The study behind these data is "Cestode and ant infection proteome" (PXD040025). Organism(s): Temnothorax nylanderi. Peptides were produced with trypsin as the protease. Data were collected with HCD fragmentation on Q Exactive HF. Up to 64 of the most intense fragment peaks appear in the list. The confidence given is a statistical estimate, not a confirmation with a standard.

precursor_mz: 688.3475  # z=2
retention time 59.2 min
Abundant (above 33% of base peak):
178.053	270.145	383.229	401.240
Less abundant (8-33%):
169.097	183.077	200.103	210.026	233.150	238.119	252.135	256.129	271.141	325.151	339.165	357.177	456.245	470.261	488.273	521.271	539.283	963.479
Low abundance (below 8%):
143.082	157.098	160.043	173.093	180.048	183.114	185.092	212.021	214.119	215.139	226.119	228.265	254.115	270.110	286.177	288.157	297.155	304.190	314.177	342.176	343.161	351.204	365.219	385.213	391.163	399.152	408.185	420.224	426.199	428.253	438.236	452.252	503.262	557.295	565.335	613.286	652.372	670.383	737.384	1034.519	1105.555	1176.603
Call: AQAAAPEGDTIFGK
Chance of being right: 98%
Formula: C60H94N16O21
Calculated monoisotopic mass: 1374.6779 Da
Bonds covered: 7 of 13
Precursor neutral mass: 1374.680 Da
Residues the ladder does not order: A1-Q2, P6-E7, G8-D9, T10-I11, F12-K14
Labelled peaks:
963.479  y9
200.103  b2
271.141  b3
325.151  b4-NH3
183.077  b2-NH3
342.176  b4
1034.519  y10
1176.603  y12
351.204  y3
737.384  y7
254.115  b3-NH3
565.335  y5
1105.555  y11